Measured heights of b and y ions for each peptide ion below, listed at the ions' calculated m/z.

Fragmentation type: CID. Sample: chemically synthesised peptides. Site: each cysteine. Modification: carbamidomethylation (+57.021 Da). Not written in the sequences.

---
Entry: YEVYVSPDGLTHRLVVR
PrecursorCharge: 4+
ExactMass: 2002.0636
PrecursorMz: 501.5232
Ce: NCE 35
mz_values: [175.119, 187.132, 260.505, 274.187, 293.113, 294.187, 321.724, 331.882, 350.889, 373.256, 389.232, 390.254, 392.182, 421.582, 440.777, 450.593, 483.616, 486.340, 497.319, 506.584, 525.830, 537.970, 544.279, 555.245, 577.302, 583.344, 610.325, 614.007, 631.870, 642.441, 654.313, 675.386, 681.322, 724.920, 741.345, 759.373, 779.500, 806.452, 838.398, 865.449, 920.507, 953.425, 993.632, 1010.447, 1050.653, 1123.531]
intensity_values: [1, 2, 1, 1, 33, 6, 1, 1, 5, 2, 2, 2, 8, 100, 7, 37, 11, 6, 1, 1, 10, 32, 2, 7, 1, 12, 1, 4, 78, 3, 20, 45, 1, 49, 6, 1, 1, 7, 1, 1, 1, 1, 1, 1, 1, 1]
assignment: ["y1", "y3(2+)", "y6(3+)", "y2", "b2", "y7(3+)", "y5(2+)", "y8(3+)", "y9(3+)", "y3", "y10(3+)", "y6(2+)", "b3", "y11(3+)", "y7(2+)", "y12(3+)", "y13(3+)", "y4", "y8(2+)", "b13(3+)", "y9(2+)", "y14(3+)", "b14(3+)", "b4", "b15(3+)", "y10(2+)", "b16(3+)", "y16(3+)", "y11(2+)", "y5", "b5", "y12(2+)", "b12(2+)", "y13(2+)", "b6", "b13(2+)", "y6", "y14(2+)", "b7", "b15(2+)", "y16(2+)", "b8", "y8", "b9", "y9", "b10"]

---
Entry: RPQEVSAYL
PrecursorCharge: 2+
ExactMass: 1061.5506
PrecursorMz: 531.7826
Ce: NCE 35
mz_values: [254.161, 256.135, 295.165, 305.669, 349.185, 366.202, 382.220, 384.704, 453.234, 466.235, 511.262, 552.303, 610.331, 681.345, 697.363, 768.400, 809.404, 906.457, 931.463]
intensity_values: [2, 1, 18, 1, 1, 1, 1, 3, 3, 100, 1, 1, 9, 1, 4, 40, 1, 1, 24]
assignment: ["b2", "b4(2+)", "y2", "b5(2+)", "b6(2+)", "y3", "b3", "b7(2+)", "y4", "b8(2+)", "b4", "y5", "b5", "y6", "b6", "b7", "y7", "y8", "b8"]

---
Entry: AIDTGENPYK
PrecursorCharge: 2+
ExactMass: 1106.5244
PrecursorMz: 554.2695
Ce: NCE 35
mz_values: [185.128, 300.155, 310.176, 401.203, 407.229, 458.225, 462.209, 518.751, 521.272, 587.267, 650.314, 701.310, 707.336, 798.363, 808.384, 923.411, 961.426, 1036.495]
intensity_values: [13, 10, 1, 11, 9, 4, 7, 3, 7, 5, 8, 7, 20, 1, 23, 100, 5, 1]
assignment: ["b2", "b3", "y2", "b4", "y3", "b5", "y8(2+)", "y9(2+)", "y4", "b6", "y5", "b7", "y6", "b8", "y7", "y8", "b9", "y9"]

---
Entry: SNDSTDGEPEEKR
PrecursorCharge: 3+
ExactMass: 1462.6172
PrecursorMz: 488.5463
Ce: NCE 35
mz_values: [152.111, 175.119, 202.082, 216.632, 281.153, 303.214, 317.109, 329.680, 394.201, 404.141, 422.712, 432.257, 480.225, 505.189, 530.749, 561.299, 574.265, 620.216, 631.778, 645.260, 658.352, 677.237, 688.800, 806.280, 844.416, 959.443, 1161.418]
intensity_values: [1, 1, 11, 1, 1, 1, 6, 11, 1, 2, 9, 1, 20, 1, 34, 1, 33, 2, 100, 1, 3, 1, 8, 1, 1, 1, 1]
assignment: ["y2(2+)", "y1", "b2", "y3(2+)", "y4(2+)", "y2", "b3", "y5(2+)", "y6(2+)", "b4", "y7(2+)", "y3", "y8(2+)", "b5", "y9(2+)", "y4", "y10(2+)", "b6", "y11(2+)", "b12(2+)", "y5", "b7", "y12(2+)", "b8", "y7", "y8", "b11"]

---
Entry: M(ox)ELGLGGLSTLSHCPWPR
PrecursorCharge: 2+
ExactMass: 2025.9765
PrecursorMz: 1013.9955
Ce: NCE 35
mz_values: [390.169, 447.191, 458.251, 555.304, 560.275, 577.282, 617.296, 674.318, 677.340, 705.851, 715.334, 734.362, 785.374, 787.402, 790.904, 819.414, 852.393, 874.434, 878.413, 926.940, 939.425, 940.478, 975.482, 1052.509, 1088.566, 1153.557, 1175.598, 1240.589, 1312.657, 1353.673, 1410.695, 1467.716, 1472.687, 1569.740, 1580.800, 1637.822, 1750.906, 1755.819, 1852.872]
intensity_values: [7, 2, 11, 68, 8, 2, 4, 8, 7, 29, 69, 27, 5, 11, 16, 58, 50, 5, 6, 6, 100, 49, 13, 39, 8, 32, 5, 87, 25, 16, 39, 64, 27, 3, 8, 22, 2, 15, 4]
assignment: ["b3", "b4", "y3", "y4", "b5", "y9(2+)", "b6", "b7", "y11(2+)", "y12(2+)", "y5", "y13(2+)", "b15(2+)", "b8", "y14(2+)", "y15(2+)", "y6", "b9", "b16(2+)", "b17(2+)", "y7", "y17(2+)", "b10", "y8", "b11", "y9", "b12", "y10", "b13", "y11", "y12", "y13", "b14", "b15", "y14", "y15", "y16", "b16", "b17"]

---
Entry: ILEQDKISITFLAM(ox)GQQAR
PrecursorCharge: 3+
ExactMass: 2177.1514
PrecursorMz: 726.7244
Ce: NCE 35
mz_values: [227.175, 246.156, 251.640, 353.669, 356.218, 364.203, 374.215, 389.187, 420.745, 445.729, 464.261, 484.277, 502.273, 519.263, 559.295, 571.327, 599.304, 626.329, 644.861, 701.403, 706.330, 727.398, 736.922, 777.367, 790.435, 810.439, 838.950, 840.483, 847.948, 890.451, 902.979, 911.978, 927.515, 976.499, 1037.520, 1040.599, 1138.567, 1141.646, 1251.651, 1288.715, 1338.683, 1401.799, 1451.767, 1472.836, 1579.862, 1619.871]
intensity_values: [1, 15, 1, 6, 3, 1, 27, 11, 1, 12, 1, 6, 23, 14, 85, 15, 11, 3, 32, 48, 92, 1, 16, 100, 4, 35, 8, 10, 10, 32, 23, 7, 7, 21, 11, 17, 5, 10, 1, 13, 1, 7, 1, 4, 1, 1]
assignment: ["b2", "y2", "y4(2+)", "y6(2+)", "b3", "b6(2+)", "y3", "y7(2+)", "b7(2+)", "y8(2+)", "b8(2+)", "b4", "y4", "y9(2+)", "y5", "b10(2+)", "b5", "y11(2+)", "b11(2+)", "b12(2+)", "y6", "b6", "b13(2+)", "y7", "y14(2+)", "b14(2+)", "b15(2+)", "b7", "y15(2+)", "y8", "b16(2+)", "y16(2+)", "b8", "y17(2+)", "y9", "b9", "y10", "b10", "y11", "b11", "y12", "b12", "y13", "b13", "y14", "b14"]

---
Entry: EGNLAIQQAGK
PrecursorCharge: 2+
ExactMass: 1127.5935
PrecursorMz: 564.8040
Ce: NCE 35
mz_values: [187.071, 204.134, 266.148, 275.171, 301.114, 322.690, 358.208, 403.230, 414.198, 471.772, 485.235, 500.283, 531.289, 598.320, 644.373, 715.410, 726.378, 828.494, 854.437, 925.474, 942.537, 982.495, 999.558]
intensity_values: [1, 11, 1, 10, 14, 1, 1, 24, 12, 4, 16, 1, 94, 11, 100, 99, 6, 12, 3, 7, 2, 3, 1]
assignment: ["b2", "y2", "y5(2+)", "y3", "b3", "y6(2+)", "y7(2+)", "y4", "b4", "y9(2+)", "b5", "y10(2+)", "y5", "b6", "y6", "y7", "b7", "y8", "b8", "b9", "y9", "b10", "y10"]

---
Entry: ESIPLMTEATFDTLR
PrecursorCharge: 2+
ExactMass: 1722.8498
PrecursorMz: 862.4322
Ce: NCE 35
mz_values: [288.203, 330.166, 389.251, 412.219, 427.219, 476.740, 504.278, 527.264, 540.303, 649.326, 651.346, 671.343, 697.853, 752.394, 754.395, 772.391, 797.911, 823.431, 901.434, 952.473, 972.471, 1053.521, 1073.518, 1184.562, 1220.587, 1297.646, 1335.614, 1394.698, 1436.661, 1507.782, 1549.745, 1594.815]
intensity_values: [1, 1, 2, 1, 1, 1, 5, 1, 1, 1, 6, 2, 100, 7, 12, 1, 1, 9, 1, 7, 1, 17, 1, 10, 1, 2, 1, 19, 1, 1, 1, 1]
assignment: ["y2", "b3", "y3", "y7(2+)", "b4", "y8(2+)", "y4", "y9(2+)", "b5", "y11(2+)", "y5", "b6", "y12(2+)", "y6", "y13(2+)", "b7", "y14(2+)", "y7", "b8", "y8", "b9", "y9", "b10", "y10", "b11", "y11", "b12", "y12", "b13", "y13", "b14", "y14"]

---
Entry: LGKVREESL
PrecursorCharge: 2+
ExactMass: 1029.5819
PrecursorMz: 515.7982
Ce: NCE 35
mz_values: [171.113, 219.134, 277.692, 299.208, 317.164, 342.214, 348.177, 366.698, 398.276, 406.735, 430.745, 450.251, 459.256, 477.219, 554.377, 633.320, 683.420, 732.389, 812.462, 860.484, 899.495, 917.505]
intensity_values: [2, 10, 1, 5, 1, 3, 1, 1, 17, 20, 58, 52, 100, 1, 6, 30, 9, 44, 20, 6, 5, 11]
assignment: ["b2", "y2", "b5(2+)", "b3", "y5(2+)", "b6(2+)", "y3", "y6(2+)", "b4", "b7(2+)", "y7(2+)", "b8(2+)", "y8(2+)", "y4", "b5", "y5", "b6", "y6", "b7", "y7", "b8", "y8"]

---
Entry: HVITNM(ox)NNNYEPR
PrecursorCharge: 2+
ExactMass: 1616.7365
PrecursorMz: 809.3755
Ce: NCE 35
mz_values: [237.135, 272.172, 350.219, 401.214, 451.266, 527.225, 564.278, 565.309, 584.246, 609.272, 634.770, 678.321, 691.312, 712.345, 722.320, 740.846, 792.363, 826.388, 906.406, 940.431, 1053.442, 1054.474, 1167.485, 1217.537, 1268.532, 1346.579, 1381.616, 1443.632, 1480.685]
intensity_values: [12, 27, 10, 8, 6, 1, 7, 8, 2, 1, 4, 8, 4, 8, 1, 7, 27, 3, 15, 5, 14, 14, 23, 13, 56, 37, 100, 1, 6]
assignment: ["b2", "y2", "b3", "y3", "b4", "y8(2+)", "y4", "b5", "y9(2+)", "b10(2+)", "y10(2+)", "y5", "y11(2+)", "b6", "b12(2+)", "y12(2+)", "y6", "b7", "y7", "b8", "y8", "b9", "y9", "b10", "y10", "b11", "y11", "b12", "y12"]

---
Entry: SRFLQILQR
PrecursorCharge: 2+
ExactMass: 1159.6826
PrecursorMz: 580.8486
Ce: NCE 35
mz_values: [175.119, 244.140, 303.178, 316.679, 329.206, 373.221, 391.209, 416.262, 429.763, 459.282, 493.793, 504.293, 529.346, 537.333, 632.352, 657.404, 745.436, 770.488, 858.520, 917.557, 986.578, 1073.658]
intensity_values: [29, 24, 17, 2, 5, 6, 11, 47, 7, 10, 3, 22, 58, 22, 38, 56, 63, 50, 74, 100, 77, 1]
assignment: ["y1", "b2", "y2", "b5(2+)", "y5(2+)", "b6(2+)", "b3", "y3", "b7(2+)", "y7(2+)", "b8(2+)", "b4", "y4", "y8(2+)", "b5", "y5", "b6", "y6", "b7", "y7", "b8", "y8"]

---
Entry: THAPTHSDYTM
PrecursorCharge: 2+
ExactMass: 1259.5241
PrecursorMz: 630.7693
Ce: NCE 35
mz_values: [239.114, 251.106, 310.151, 323.159, 366.675, 377.147, 407.204, 414.169, 424.188, 476.197, 505.720, 508.251, 556.244, 580.245, 616.228, 645.310, 732.342, 753.287, 847.369, 854.335, 951.388, 1010.433, 1022.425, 1111.480, 1159.484]
intensity_values: [30, 10, 24, 1, 2, 1, 1, 2, 13, 1, 41, 3, 100, 9, 4, 9, 4, 5, 11, 1, 38, 19, 44, 4, 1]
assignment: ["b2", "y2", "b3", "b6(2+)", "b7(2+)", "y6(2+)", "b4", "y3", "b8(2+)", "y8(2+)", "b9(2+)", "b5", "b10(2+)", "y10(2+)", "y5", "b6", "b7", "y6", "b8", "y7", "y8", "b9", "y9", "b10", "y10"]

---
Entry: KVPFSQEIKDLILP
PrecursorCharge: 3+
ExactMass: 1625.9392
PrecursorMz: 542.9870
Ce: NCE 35
mz_values: [163.115, 228.171, 229.155, 280.166, 325.223, 342.239, 344.195, 406.268, 455.323, 472.292, 529.306, 534.819, 559.324, 570.350, 578.335, 586.819, 643.361, 687.382, 698.445, 699.903, 749.929, 756.445, 811.529, 816.425, 929.509, 940.571, 1155.662, 1172.631, 1285.715]
intensity_values: [1, 2, 5, 1, 1, 1, 1, 1, 3, 5, 12, 14, 1, 1, 1, 1, 3, 2, 3, 23, 8, 100, 1, 1, 1, 1, 1, 1, 1]
assignment: ["b3(2+)", "b2", "y2", "b5(2+)", "b3", "y3", "b6(2+)", "y7(2+)", "y4", "b4", "b9(2+)", "y9(2+)", "b5", "y5", "y10(2+)", "b10(2+)", "b11(2+)", "b6", "y6", "b12(2+)", "y13(2+)", "b13(2+)", "y7", "b7", "b8", "y8", "y10", "b10", "b11"]

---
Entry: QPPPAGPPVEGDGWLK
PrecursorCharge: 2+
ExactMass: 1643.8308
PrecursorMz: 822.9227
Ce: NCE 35
mz_values: [260.197, 323.171, 420.224, 446.276, 452.232, 491.261, 503.298, 548.283, 549.285, 613.314, 618.325, 645.336, 661.841, 675.346, 710.367, 742.388, 758.893, 804.389, 841.457, 903.457, 970.499, 1000.510, 1027.521, 1097.563, 1142.548, 1154.584, 1199.569, 1225.621, 1322.674, 1385.648, 1419.727, 1498.733, 1516.779]
intensity_values: [1, 6, 1, 2, 2, 1, 6, 1, 4, 1, 1, 5, 1, 5, 100, 1, 7, 19, 1, 1, 1, 3, 1, 23, 1, 20, 1, 1, 3, 1, 4, 1, 1]
assignment: ["y2", "b3", "b4", "y3", "y8(2+)", "b5", "y4", "b6", "y10(2+)", "y12(2+)", "y5", "b7", "y13(2+)", "y6", "y14(2+)", "b8", "y15(2+)", "y7", "b9", "y8", "b10", "y9", "b11", "y10", "b12", "y11", "b13", "y12", "y13", "b14", "y14", "b15", "y15"]